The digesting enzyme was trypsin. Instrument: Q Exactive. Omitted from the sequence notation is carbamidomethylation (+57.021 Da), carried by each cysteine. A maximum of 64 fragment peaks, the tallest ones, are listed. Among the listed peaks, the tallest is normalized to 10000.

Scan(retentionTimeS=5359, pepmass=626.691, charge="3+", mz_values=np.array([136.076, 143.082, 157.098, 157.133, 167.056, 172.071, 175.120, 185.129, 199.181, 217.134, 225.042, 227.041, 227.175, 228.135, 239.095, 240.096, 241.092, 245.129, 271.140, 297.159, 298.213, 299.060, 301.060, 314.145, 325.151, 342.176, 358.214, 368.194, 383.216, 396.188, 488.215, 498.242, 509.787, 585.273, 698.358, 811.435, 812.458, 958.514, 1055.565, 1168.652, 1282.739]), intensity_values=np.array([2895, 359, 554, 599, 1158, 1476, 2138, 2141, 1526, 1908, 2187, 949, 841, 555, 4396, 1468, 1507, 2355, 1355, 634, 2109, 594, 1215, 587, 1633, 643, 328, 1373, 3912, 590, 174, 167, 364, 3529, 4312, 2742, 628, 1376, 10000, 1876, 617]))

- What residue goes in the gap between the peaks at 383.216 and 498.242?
  That is a gap of 115.026, so it matches aspartate (D) (residue mass 115.027).

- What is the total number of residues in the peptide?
  Number of residues: 18.

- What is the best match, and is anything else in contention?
  1. AANGVAIILPFLISDAHR 99%

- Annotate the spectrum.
  143.082: b2; 157.098: int. GV; 157.133: int. AI-CO; 172.071: int. NG; 175.120: y1; 185.129: int. AI; 199.181: int. II-CO; 217.134: int. PF-CO; 227.175: int. II; 228.135: int. GVA; 240.096: b3-NH3; 245.129: int. PF; 271.140: int. NGV; 298.213: int. AII; 314.145: b4; 342.176: int. ANGV; 358.214: int. LPF; 383.216: y3; 396.188: b5-NH3; 498.242: y4; 585.273: y5; 698.358: y6; 811.435: y7; 958.514: y8; 1055.565: y9; 1168.652: y10

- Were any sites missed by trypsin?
  No missed sites.